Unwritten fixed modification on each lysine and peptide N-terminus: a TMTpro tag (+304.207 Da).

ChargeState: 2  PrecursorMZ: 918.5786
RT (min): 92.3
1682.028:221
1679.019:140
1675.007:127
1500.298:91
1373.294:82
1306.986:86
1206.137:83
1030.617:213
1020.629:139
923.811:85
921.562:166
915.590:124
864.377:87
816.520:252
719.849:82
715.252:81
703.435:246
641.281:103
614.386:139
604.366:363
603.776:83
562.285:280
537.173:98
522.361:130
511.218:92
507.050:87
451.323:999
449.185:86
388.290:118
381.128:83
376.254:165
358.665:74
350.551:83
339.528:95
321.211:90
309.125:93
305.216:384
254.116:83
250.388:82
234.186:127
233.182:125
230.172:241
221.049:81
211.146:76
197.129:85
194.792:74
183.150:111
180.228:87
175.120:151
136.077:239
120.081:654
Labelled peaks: 451.323 y1, 305.216 intact tag, 604.366 b3, 816.520 b5, 703.435 b4, 1030.617 b7, 921.562 y5, 376.254 b1, 1020.629 y6, 915.590 b6
Peptide call: ALDVIVDLLEK, probability 0.99
Molecular formula: C72[13C]14H148N14[15N]4O24; Monoisotopic mass: 1835.1265 Da; Intensity explained: 37%; Cleavages seen: 7 of 10; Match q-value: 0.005; From protein: Secernin-3 (Scrn3, Q3TMH2); Residues: 126-136; Order not shown by the fragments: L2-D3, L8-E10

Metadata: The biological material was derived from Mus musculus. Conditions of this sample: run type: fraction series; material: hippocampus; fraction: 15. Proteins were subjected to digestion with trypsin. The instrument was Orbitrap Exploris 480, and the fragmentation method was HCD.